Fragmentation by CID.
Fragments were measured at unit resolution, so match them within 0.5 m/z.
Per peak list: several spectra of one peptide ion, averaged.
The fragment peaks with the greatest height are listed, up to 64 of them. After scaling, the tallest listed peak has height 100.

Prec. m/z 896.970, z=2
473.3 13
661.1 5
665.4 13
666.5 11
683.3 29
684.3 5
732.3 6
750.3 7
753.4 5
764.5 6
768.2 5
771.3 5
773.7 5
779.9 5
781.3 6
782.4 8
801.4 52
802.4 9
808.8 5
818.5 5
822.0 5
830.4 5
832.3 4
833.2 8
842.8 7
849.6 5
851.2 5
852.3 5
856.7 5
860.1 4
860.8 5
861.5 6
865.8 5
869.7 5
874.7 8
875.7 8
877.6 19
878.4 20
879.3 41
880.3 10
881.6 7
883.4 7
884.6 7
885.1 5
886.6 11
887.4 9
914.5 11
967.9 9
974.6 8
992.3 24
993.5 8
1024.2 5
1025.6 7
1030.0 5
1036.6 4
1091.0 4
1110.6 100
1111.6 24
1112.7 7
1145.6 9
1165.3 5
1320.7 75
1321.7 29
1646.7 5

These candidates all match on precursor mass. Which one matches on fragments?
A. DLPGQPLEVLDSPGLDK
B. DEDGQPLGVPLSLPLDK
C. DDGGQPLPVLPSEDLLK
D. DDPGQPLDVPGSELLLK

Which one? C, DDGGQPLPVLPSEDLLK. b and y ions matched to peaks: 1 for A, 2 for B, 13 for C and 3 for D.

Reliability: very high, 99%
Annotated peaks: 801.4 (y7), 914.5 (y8), 1110.6 (y10), 1320.7 (y12), 753.4 (y14++), 782.4 (y15++), 473.3 (b5), 683.3 (b7), 879.3 (b9), 1646.7 (b16), 665.4 (b7-H2O), 861.5 (b9-H2O), 974.6 (b10-H2O), 684.3 (b7 M+1), 802.4 (y7 M+1), 880.3 (b9 M+1), 1111.6 (y10 M+1), 1321.7 (y12 M+1)